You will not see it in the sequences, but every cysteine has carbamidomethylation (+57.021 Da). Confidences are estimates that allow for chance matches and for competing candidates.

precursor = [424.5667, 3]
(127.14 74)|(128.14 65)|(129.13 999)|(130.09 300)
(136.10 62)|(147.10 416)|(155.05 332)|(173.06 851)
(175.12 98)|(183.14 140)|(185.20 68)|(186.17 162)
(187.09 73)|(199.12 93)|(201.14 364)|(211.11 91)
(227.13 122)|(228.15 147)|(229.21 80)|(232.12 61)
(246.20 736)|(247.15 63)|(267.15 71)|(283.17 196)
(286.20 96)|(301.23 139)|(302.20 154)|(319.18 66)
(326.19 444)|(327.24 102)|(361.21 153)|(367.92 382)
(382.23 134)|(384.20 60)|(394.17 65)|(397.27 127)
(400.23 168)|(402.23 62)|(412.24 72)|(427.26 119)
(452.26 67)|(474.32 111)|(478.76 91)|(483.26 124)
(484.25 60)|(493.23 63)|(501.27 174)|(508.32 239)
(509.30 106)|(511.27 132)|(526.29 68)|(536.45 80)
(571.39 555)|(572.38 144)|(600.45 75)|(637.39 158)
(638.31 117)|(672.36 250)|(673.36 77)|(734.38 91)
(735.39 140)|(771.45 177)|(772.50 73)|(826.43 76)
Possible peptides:
  AEDGKVTPLDVK | 99%
Calculated monoisotopic mass: 1270.6769 Da | Matched intensity: 52% | Cleavages seen: 9 of 11 | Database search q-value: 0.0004 | Order not shown by the fragments: A1-E2, G4-K5
Identified fragments: y1-H2O 129.13, y1 147.10, a2 173.06, b2-H2O 183.14, b2 201.14, y2-H2O 228.15, y2 246.20, y5(2+) 286.20, y3 361.21, y4 474.32, y9(2+) 478.76, b5-H2O 483.26, b5 501.27, y10(2+) 536.45, y5 571.39, y5 M+1 572.38, b6 600.45, y6 672.36, y6 M+1 673.36, y7 771.45, y7 M+1 772.50

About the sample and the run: The study's record names Rhizobium sp. Leaf68 and Sphingomonas sp. Leaf257. Digestion of the proteins employed trypsin. Setup: Orbitrap Fusion, HCD. The fragment scans are low resolution (about ±0.5 m/z).